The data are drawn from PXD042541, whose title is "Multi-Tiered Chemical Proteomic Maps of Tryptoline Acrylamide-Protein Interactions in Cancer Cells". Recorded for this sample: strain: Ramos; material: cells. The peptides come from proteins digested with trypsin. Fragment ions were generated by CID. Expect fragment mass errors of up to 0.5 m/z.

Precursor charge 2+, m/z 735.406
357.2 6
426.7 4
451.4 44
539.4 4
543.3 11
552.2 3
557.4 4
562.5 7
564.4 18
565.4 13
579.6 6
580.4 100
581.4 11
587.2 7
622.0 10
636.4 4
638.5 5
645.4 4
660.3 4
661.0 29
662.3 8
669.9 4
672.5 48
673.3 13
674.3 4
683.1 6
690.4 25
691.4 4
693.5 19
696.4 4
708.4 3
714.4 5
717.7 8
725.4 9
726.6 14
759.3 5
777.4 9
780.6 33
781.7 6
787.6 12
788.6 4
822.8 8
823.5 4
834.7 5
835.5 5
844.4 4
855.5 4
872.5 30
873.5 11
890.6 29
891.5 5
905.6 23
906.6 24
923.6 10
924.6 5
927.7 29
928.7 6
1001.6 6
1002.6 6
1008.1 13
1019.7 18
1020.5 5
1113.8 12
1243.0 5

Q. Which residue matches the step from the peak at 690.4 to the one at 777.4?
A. The step is 87.0; serine (S) has residue mass 87.0 and matches it.

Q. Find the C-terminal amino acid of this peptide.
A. Lysine, symbol K.

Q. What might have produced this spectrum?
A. NIEWFSIEK(+304.21) - very high, 99%

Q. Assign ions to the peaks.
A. [(357.2, "b3"), (451.4, "y1"), (543.3, "b4"), (562.5, "y2-18"), (580.4, "y2"), (581.4, "y2 iso1"), (622.0, "y7^2"), (672.5, "b5-18"), (673.3, "b5-18 iso1"), (690.4, "b5"), (691.4, "b5 iso1"), (693.5, "y3"), (726.6, "precursor-18^2"), (777.4, "b6"), (780.6, "y4"), (781.7, "y4 iso1"), (872.5, "b7-18"), (890.6, "b7"), (891.5, "b7 iso1"), (927.7, "y5"), (928.7, "y5 iso1"), (1001.6, "b8-18"), (1019.7, "b8"), (1020.5, "b8 iso1"), (1113.8, "y6")]